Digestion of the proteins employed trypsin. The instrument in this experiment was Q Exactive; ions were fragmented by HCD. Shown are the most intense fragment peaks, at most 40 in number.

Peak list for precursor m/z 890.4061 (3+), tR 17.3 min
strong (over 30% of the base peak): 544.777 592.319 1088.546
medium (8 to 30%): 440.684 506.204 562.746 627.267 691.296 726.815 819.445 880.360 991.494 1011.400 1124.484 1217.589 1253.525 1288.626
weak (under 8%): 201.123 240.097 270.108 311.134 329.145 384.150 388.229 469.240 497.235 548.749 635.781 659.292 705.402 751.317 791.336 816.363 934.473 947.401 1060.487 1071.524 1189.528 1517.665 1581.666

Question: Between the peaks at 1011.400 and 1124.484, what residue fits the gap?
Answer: Gap: 113.084 | Match: leucine or isoleucine (L/I) | Residue mass: 113.084

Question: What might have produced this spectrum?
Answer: SIEM[Oxidation]HHEMIEQAEPGDNIGFNVR - very strong, 99%

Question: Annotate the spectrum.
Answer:
mz,ion
388.229,y3
592.319,y5
705.402,y6
819.445,y7
934.473,y8
991.494,y9
1088.546,y10
544.777,y10^2
1217.589,y11
1288.626,y12
201.123,b2
751.317,b6
880.360,b7
440.684,b7^2
1011.400,b8
506.204,b8^2
1124.484,b9
562.746,b9^2
1253.525,b10
627.267,b10^2
691.296,b11^2
726.815,b12^2
1581.666,b13
791.336,b13^2
1071.524,y10-17
816.363,b7-64
947.401,b8-64
1060.487,b9-64
1189.528,b10-64
1517.665,b13-64
270.108,PGD internal
311.134,EQA-18 internal
329.145,EQA internal
384.150,PGDN internal
497.235,PGDNI internal

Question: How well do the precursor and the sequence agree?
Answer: The error is -1.7 ppm, given a calculated m/z of 890.4076.

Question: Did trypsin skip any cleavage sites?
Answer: No site was missed.

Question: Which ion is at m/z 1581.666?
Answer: At m/z 1581.666 the ion is b13, which denotes the first 13 residues (SIEMHHEMIEQAE), charge 1+.

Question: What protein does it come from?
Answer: Elongation factor 1-alpha (tuf, O27132, Methanothermobacter thermautotrophicus), residues 260 to 282.